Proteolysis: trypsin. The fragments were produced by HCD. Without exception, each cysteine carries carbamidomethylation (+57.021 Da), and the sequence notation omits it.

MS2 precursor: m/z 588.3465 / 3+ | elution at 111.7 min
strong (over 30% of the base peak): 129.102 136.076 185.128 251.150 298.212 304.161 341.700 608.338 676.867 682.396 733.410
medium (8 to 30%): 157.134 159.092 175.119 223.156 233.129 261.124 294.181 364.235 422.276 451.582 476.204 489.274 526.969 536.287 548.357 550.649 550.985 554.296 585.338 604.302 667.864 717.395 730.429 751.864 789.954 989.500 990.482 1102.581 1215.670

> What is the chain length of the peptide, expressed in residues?
Residue count: 16.

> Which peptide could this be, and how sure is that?
LAILHLINGTIKGDER
Probability: 99%

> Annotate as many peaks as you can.
a2: 157.134
y1: 175.119
b2: 185.128
int. LH-CO: 223.156
int. LH: 251.150
b3: 298.212
y2: 304.161
int. ILH: 364.235
y4: 476.204
y13+++: 489.274
y14+++: 526.969
b5: 548.357
y15+++: 550.649
y15+++ iso1: 550.985
y5: 604.302
y11++: 608.338
y12-H2O++: 667.864
y12++: 676.867
y6: 717.395
b14++: 730.429
y13++: 733.410
y14++: 789.954
y9: 989.500
y10: 1102.581
y11: 1215.670